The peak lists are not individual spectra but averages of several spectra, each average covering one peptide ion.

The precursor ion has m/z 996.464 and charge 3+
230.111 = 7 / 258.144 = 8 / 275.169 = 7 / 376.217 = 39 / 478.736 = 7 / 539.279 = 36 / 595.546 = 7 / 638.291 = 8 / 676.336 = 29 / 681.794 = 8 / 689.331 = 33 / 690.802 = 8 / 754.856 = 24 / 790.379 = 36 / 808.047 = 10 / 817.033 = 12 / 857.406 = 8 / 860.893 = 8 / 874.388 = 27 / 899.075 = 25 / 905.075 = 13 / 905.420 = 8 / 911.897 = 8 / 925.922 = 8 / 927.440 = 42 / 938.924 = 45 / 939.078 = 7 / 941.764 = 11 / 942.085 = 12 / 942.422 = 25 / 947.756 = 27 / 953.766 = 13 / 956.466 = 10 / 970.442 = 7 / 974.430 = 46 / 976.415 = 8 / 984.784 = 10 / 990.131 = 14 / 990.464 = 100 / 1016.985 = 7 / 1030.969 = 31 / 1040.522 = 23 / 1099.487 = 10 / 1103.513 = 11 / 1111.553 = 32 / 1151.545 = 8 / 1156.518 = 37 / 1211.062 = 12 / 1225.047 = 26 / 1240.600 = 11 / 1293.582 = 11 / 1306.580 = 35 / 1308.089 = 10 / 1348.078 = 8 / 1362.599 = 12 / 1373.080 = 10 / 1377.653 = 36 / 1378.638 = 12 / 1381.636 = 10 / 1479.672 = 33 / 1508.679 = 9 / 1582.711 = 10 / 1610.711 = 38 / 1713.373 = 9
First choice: SRWQQGNVFSCSVMHEALHNHYTQK 0.99
Chemical formula: C129H191N41O38S2; Calculated monoisotopic mass: 2986.3715 Da; Intensity explained: 70%; Cleavages seen: 15 of 24; Residues the ladder does not order: S1-N7, F9-C11, Q24-K25
Assigned peaks: internal TQ at 230.11, y2-NH3 at 258.14, y2 at 275.17, y3 at 376.22, b8(2+) at 478.74, y4 at 539.28, b11-H2O(2+) at 638.29, y5 at 676.34, b12-H2O(2+) at 681.79, y11(2+) at 689.33, b12(2+) at 690.80, y12(2+) at 754.86, y6 at 790.38, b7 at 857.41, b15(2+) at 874.39, y7 at 927.44, b8 at 956.47, b17(2+) at 974.43, prec-H2O(3+) at 990.46, b18(2+) at 1030.97, y8 at 1040.52, b19(2+) at 1099.49, y9 at 1111.55, b20(2+) at 1156.52, b21(2+) at 1225.05, y10 at 1240.60, b11 at 1293.58, b22(2+) at 1306.58, b12-H2O at 1362.60, y11 at 1377.65, y11+i at 1378.64, b13 at 1479.67, y12 at 1508.68, a14 at 1582.71, b14 at 1610.71

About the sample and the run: The spectra were recorded with HCD fragmentation.